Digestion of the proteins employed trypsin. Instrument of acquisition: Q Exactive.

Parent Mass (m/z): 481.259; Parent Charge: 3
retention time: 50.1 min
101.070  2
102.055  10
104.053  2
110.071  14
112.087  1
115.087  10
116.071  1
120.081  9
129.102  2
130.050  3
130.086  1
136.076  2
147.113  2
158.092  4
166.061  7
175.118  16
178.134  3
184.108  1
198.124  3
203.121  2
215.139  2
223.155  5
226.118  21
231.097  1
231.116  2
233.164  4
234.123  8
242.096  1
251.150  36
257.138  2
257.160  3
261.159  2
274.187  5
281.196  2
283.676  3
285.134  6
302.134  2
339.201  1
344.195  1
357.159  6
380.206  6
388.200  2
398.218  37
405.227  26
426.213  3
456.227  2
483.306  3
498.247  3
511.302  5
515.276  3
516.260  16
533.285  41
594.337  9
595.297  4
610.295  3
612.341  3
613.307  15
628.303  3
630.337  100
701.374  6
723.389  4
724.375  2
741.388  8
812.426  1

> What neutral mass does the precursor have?
That works out to 1440.755 Da: (m/z − 1.00728) × 3.

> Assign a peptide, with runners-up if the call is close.
#1 LHFLTEAPQMVR, confident, 99%

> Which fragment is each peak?
630.337 [y5]; 533.285 [y4]; 398.218 [b3]; 251.150 [b2]; 405.227 [y3]; 226.118 [PQ internal]; 175.118 [y1]; 516.260 [y4-NH3]; 613.307 [y5-NH3]; 110.071 [immonium H]; 102.055 [immonium E]; 120.081 [immonium F]; 594.337 [b5-H2O]; 741.388 [b6]; 380.206 [b3-H2O]; 357.159 [PQM internal]; 701.374 [y6]; 285.134 [HF internal]; 511.302 [b4]; 223.155 [a2]; 274.187 [y2]; 158.092 [y1-NH3]; 233.164 [FL-CO internal]; 515.276 [y4-H2O]; 198.124 [PQ-CO internal]; 257.160 [y2-NH3]; 483.306 [a4]; 257.138 [HF-CO internal]; 388.200 [y3-NH3]; 101.070 [immonium Q]; 456.227 [PQMV internal]; 231.116 [MV internal]; 261.159 [FL internal]; 215.139 [LT internal]; 203.121 [MV-CO internal]; 302.134 [TEA internal]; 104.053 [immonium M]; 231.097 [TE internal]; 812.426 [b7]; 112.087 [immonium R-NH3]

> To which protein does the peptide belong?
Glutamate--tRNA ligase (gltX, A0AA87NMK8, Treponema medium), residues 390 to 401.

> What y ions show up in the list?
y1, y2, y3, y4, y5 and y6.

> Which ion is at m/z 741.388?
Ion b6 is the peak at m/z 741.388: the first 6 residues (LHFLTE), charge 1+.